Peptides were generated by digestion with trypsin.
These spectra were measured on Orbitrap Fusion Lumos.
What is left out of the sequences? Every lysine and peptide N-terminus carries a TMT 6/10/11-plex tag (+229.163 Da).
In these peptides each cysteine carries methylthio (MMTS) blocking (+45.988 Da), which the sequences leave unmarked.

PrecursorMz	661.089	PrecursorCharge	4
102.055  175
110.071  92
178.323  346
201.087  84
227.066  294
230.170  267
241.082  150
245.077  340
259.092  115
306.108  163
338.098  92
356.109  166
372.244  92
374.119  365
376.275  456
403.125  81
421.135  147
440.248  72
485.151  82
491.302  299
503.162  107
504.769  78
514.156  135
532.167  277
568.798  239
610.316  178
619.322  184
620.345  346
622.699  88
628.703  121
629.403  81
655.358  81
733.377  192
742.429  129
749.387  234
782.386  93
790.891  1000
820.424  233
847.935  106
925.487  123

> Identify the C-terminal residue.
K, that is, lysine.

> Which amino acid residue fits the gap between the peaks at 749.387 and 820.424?
They sit 71.037 apart, and that matches alanine (A) (residue mass 71.037).

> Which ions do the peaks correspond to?
376.275 -> y1 | 491.302 -> y2 | 620.345 -> y3 | 749.387 -> y4 | 820.424 -> y5 | 742.429 -> b5 | 440.248 -> b6++ | 504.769 -> b7++ | 568.798 -> b8++ | 619.322 -> b9++ | 733.377 -> b11++ | 790.891 -> b12++ | 610.316 -> b9-H2O++ | 201.087 -> int(EA) | 227.066 -> int(ED-H2O) | 241.082 -> int(EE-H2O) | 245.077 -> int(ED) | 259.092 -> int(EE) | 356.109 -> int(EED-H2O) | 374.119 -> int(EED) | 102.055 -> imm. E | 110.071 -> imm. H | 230.170 -> tag ion

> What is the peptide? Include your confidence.
ALQEAHQ(deam)QTLDDLQAEEDK
Certainty: fairly confident
Other possibilities: ALQEAHQQ(deam)TLDDLQAEEDK (doubtful)

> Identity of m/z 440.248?
m/z 440.248 corresponds to b6++, i.e. the first 6 residues (ALQEAH), charge 2+.

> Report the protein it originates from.
Myosin-2 (Myh2, G3UW82), residues 1005 to 1023 (other genes whose proteins hold it: 4).

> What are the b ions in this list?
b5, b6, b7, b8, b9, b11 and b12.